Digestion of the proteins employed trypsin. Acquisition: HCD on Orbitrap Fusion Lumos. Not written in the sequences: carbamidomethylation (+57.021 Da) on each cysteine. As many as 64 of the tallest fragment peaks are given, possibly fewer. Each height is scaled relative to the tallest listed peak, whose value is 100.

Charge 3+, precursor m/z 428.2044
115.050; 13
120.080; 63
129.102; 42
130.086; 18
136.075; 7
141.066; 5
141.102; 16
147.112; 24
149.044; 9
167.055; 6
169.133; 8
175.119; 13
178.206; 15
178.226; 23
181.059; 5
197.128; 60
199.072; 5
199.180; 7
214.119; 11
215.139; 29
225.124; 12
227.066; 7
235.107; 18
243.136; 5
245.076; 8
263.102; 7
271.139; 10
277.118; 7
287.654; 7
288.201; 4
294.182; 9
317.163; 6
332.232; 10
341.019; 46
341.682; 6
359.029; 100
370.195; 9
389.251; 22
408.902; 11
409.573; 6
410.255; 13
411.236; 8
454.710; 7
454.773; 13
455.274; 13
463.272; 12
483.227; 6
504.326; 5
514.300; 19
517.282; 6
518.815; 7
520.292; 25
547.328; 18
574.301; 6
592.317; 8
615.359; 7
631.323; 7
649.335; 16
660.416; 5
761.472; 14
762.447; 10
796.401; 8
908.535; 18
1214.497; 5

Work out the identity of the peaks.
147.11 [y1], 389.25 [y2], 520.29 [y3], 649.34 [y4], 796.40 [y5], 243.14 [b2], 129.10 [y1-H2O], 130.09 [y1-NH3], 631.32 [y4-H2O], 225.12 [b2-H2O], 215.14 [a2], 120.08 [imm F]

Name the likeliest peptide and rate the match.
- ELEDFEMK[GG]K	confident

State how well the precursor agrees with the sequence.
The theoretical m/z is 428.2043, which gives an error of +0.2 ppm.

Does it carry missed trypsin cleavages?
No.

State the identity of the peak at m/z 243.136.
m/z 243.136: b2, the first 2 residues (EL), charge 1+.

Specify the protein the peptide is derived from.
ATP-binding cassette sub-family F member 2 (ABCF2, Q9UG63), residues 59 to 67.